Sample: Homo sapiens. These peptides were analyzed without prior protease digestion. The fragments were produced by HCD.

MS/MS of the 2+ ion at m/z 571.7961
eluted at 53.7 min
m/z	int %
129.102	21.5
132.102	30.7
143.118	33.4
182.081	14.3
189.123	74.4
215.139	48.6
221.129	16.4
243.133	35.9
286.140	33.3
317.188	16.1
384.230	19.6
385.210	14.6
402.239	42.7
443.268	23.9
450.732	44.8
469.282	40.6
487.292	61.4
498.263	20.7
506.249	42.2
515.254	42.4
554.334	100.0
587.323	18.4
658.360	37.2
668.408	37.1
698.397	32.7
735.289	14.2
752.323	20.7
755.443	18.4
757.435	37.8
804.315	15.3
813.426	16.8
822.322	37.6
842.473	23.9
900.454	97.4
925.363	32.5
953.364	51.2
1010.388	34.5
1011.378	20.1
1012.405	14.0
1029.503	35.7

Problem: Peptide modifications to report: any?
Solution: The answer is no.

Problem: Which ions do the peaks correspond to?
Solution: 900.454 -> y7, 215.139 -> a2, 450.732 -> y7++, 515.254 -> y8++, 506.249 -> y8-H2O++, 243.133 -> b2, 1029.503 -> y8, 698.397 -> y5, 813.426 -> y6

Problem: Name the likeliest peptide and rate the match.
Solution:
1) IESDKFTRF	99%
Likely co-fragmented peptide: DVAVVAGGLGRQ, 2+, precursor 571.32. Ions: 286.140 -> b3, 385.210 -> b4, 587.323 -> y6, 658.360 -> y7, 757.435 -> y8